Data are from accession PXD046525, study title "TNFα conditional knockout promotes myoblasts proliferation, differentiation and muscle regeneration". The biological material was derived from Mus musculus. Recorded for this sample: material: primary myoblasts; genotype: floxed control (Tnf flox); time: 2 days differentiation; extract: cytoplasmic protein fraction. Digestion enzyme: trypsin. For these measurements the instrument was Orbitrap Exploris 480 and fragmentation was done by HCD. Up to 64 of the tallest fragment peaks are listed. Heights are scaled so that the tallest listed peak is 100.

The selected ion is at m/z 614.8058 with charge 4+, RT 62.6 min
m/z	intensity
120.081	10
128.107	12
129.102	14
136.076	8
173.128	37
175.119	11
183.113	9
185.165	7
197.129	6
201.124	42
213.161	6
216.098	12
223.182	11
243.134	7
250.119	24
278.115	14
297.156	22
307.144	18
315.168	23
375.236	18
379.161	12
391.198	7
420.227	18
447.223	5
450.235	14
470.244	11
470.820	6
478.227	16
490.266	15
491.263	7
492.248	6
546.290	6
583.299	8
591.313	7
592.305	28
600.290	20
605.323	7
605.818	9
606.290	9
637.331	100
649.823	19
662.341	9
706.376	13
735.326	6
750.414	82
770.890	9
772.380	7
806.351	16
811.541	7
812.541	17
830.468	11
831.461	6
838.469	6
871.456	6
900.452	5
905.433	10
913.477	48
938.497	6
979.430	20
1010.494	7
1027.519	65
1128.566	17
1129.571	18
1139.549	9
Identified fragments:
* 175.119 = y1 +R
* 938.497 = y8
* 600.290 = y10++ +TC(cam)
* 649.823 = y11++ +V
* 770.890 = y13++ +EI
* 120.081 = imm. F
Interpretation: IWQC(cam)GGTLEIVTC(cam)SHVGHVFR
Confidence: fairly high, 90%
Theoretical neutral mass: 2455.1889 Da
Error: +2.1 ppm
Bonds covered: 5 of 20
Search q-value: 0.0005
Protein: Polypeptide N-acetylgalactosaminyltransferase 1 (Galnt1, O08912)
Protein positions: 327-347
Taxon: Mus musculus
Neutral mass: 2455.194 Da
Residues whose order the peaks leave open: I1-L8, E9-I10, T12-C13, S14-F20
Likely interfering peptide: VTNYIFDSLR [z=2] - b2 201.124, b3 315.168, y3 375.236, b4 478.227, y4 490.266, b5 591.313, y5 637.331, y6 750.414, y7 913.477, y8 1027.519, y9 1128.566